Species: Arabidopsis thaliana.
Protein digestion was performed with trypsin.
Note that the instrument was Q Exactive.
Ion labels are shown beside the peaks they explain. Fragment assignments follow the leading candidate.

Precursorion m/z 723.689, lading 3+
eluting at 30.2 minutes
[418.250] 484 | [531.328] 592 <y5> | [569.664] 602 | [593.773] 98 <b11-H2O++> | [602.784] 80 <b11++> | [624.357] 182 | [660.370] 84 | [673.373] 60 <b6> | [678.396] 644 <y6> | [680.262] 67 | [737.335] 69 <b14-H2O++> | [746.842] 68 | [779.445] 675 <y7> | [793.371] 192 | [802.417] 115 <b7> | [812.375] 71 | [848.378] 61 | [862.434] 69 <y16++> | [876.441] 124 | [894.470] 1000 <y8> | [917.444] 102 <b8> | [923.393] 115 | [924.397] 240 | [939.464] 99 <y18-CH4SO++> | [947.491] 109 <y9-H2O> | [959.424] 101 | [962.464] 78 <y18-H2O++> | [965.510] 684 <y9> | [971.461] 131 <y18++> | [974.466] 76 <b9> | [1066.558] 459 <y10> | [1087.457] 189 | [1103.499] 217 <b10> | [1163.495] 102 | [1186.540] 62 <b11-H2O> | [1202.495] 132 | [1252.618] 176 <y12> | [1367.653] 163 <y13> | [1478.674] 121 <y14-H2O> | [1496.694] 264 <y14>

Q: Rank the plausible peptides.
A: NLAM[Oxidation]KVEDGETADTFIVSGR - almost certain

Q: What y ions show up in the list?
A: y5, y6, y7, y8, y9, y10, y12, y13, y14, y16 and y18.